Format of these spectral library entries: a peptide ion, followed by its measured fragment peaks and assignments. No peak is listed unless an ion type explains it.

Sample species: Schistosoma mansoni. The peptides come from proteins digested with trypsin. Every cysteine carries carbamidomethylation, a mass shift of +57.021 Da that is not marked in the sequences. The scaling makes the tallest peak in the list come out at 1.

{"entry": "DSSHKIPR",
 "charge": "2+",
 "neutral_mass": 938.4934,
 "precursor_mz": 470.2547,
 "peaks": [[70.066, 0.17, "immonium P"], [84.081, 0.35, "immonium K-NH3"], [110.072, 0.67, "immonium H"], [175.071, 0.10, "a2"], [175.119, 0.13, "y1"], [272.172, 0.37, "y2"], [385.256, 0.70, "y3"], [513.352, 1.00, "y4"], [650.409, 0.14, "y5"]]}
Estimated probability: 99%

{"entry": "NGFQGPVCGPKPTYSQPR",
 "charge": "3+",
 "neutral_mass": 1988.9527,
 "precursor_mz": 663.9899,
 "peaks": [[158.092, 0.15, "y1-NH3"], [172.071, 0.20, "b2"], [175.119, 0.85, "y1"], [319.140, 0.24, "b3"], [848.426, 1.00, "y7"], [1073.574, 0.34, "y9"], [1130.602, 0.23, "y10"], [1290.625, 0.75, "y11"], [1486.759, 0.32, "y13"], [1543.770, 0.71, "y14"], [1654.808, 0.69, "y15-NH3"]]}
Estimated probability: 99%